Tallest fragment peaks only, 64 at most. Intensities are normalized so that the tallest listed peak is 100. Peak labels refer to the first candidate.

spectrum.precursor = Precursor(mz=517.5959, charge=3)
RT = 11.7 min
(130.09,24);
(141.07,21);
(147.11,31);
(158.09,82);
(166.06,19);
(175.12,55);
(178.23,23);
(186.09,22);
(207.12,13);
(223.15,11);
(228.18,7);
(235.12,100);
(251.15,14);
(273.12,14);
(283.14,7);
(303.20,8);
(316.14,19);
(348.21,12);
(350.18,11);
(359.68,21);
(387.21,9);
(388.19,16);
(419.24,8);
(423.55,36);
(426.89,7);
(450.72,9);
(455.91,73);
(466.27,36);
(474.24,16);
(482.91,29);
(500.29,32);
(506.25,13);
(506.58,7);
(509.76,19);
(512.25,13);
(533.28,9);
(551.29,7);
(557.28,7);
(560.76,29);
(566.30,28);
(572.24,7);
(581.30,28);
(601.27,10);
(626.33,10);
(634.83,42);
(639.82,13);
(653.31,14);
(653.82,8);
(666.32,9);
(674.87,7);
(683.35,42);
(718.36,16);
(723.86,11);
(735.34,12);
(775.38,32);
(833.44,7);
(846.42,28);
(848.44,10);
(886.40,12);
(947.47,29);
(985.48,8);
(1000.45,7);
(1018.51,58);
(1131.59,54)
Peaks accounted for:
- y1 +K, 147.11
- y3 +GV, 303.20
- y4 +Y, 466.27
- y5 +D, 581.30
- y6 +H, 718.36
- y6++, 359.68
- y7 +G, 775.38
- y7++, 388.19
- y8 +A, 846.42
- y9 +T, 947.47
- y9++, 474.24
- y10 +A, 1018.51
- y10++, 509.76
- y11 +L, 1131.59
- y11++, 566.30
- y12++ +H, 634.83
- y12+++, 423.55
- y13++ +P, 683.35
- y13+++, 455.91
- b2 +NA, 186.09
- b3 +P, 283.14
- b5 +HL, 533.28
- b9, 833.44
- b13++, 653.31
- y1-NH3, 130.09
- y11-H2O++, 557.28
- a2, 158.09
- internal PH-CO, 207.12
- internal PH, 235.12
- internal HL, 251.15
- internal PHL, 348.21
- internal APHL, 419.24
Ranked matches:
1. NAPHLATAGHDYGVK: 0.99
Modifications: none; Theoretical neutral mass: 1549.7637 Da; Bond coverage: 13 of 14; Protein: Uncharacterized protein (I4F81_006901, A0ACC3C2M6); Observed mass: 1549.766 Da; Stretches of unproven order: N1-A2

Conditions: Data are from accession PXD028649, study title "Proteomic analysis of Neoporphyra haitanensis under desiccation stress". Sample origin: Pyropia haitanensis. The study asks how the intertidal red alga Neoporphyra haitanensis responds at the protein level to desiccation and rehydration cycling. Thalli were air-dried to set relative water contents and then rehydrated. These runs compare fully hydrated thalli with thalli dried to 5% relative water content, using label-free proteomics. The sample: material: thalli; treatment: desiccation to 5% relative water content. Protease: trypsin. MS instrument: Orbitrap Fusion Lumos | fragmentation: HCD.